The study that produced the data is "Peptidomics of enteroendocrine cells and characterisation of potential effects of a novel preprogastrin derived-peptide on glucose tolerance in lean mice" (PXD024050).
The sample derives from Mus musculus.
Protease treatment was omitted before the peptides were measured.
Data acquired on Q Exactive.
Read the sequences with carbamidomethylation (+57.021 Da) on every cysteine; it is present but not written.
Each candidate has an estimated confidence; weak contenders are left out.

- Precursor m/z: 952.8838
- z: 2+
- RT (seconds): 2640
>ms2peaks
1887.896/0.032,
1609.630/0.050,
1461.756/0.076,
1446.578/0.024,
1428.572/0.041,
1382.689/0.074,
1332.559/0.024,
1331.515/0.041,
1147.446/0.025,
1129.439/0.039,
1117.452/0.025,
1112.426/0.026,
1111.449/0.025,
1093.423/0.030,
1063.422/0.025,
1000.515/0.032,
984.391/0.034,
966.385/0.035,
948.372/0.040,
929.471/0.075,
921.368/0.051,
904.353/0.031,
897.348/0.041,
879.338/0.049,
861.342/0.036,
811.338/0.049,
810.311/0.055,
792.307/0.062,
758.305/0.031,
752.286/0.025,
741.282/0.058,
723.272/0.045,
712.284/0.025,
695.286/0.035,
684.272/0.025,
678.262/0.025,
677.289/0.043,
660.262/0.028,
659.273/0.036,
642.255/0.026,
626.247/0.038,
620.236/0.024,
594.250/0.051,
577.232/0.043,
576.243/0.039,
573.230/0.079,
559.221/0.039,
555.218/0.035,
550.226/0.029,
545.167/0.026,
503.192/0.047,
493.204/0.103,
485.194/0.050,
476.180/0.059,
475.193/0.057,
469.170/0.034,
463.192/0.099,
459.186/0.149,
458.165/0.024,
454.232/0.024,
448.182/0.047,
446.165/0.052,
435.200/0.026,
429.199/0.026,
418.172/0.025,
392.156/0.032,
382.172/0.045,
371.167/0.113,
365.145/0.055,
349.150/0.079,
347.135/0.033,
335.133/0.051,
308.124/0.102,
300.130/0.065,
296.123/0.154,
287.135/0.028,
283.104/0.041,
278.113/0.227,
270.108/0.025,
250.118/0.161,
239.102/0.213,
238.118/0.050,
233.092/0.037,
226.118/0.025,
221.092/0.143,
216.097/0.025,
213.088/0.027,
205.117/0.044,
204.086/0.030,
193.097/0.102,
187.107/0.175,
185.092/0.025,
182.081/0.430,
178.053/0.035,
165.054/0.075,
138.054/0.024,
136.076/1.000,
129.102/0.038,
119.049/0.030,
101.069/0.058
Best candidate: SGYGQTTDSSYGQNYGGY, confident
Mods: none
Molecular formula: C81H109N21O33
Bond coverage: 14 of 17
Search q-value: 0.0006
Observed mass: 1903.753 Da
Labelled peaks:
imm(Y) 136.076
y1 182.081
y3-H2O 278.113
y2 239.102
y3 296.123
y4 459.186
y2-H2O 221.092
b5 493.204
b3 308.124
int(YGQN) 463.192
y5 573.230
int(YGQ) 349.150
int(GQN) 300.130
b8-H2O 792.307
b5-NH3 476.180
imm(Q) 101.069
y7-NH3 741.282
b5-H2O 475.193
b8 810.311
b4 365.145
int(NYG) 335.133
b6 594.250
y8 921.368
b15 1609.630
b9-H2O 879.338
b6-NH3 577.232
b7-H2O 677.289
b9 897.348
b14-H2O 1428.572
b6-H2O 576.243
b11-H2O 1129.439
b7 695.286
b10-H2O 966.385
b10 984.391
b4-H2O 347.135
int(NYGG) 392.156
y8-NH3 904.353
y7 758.305
int(GQT) 287.135
b11 1147.446
b7-NH3 678.262
y6-NH3 684.272
b14 1446.578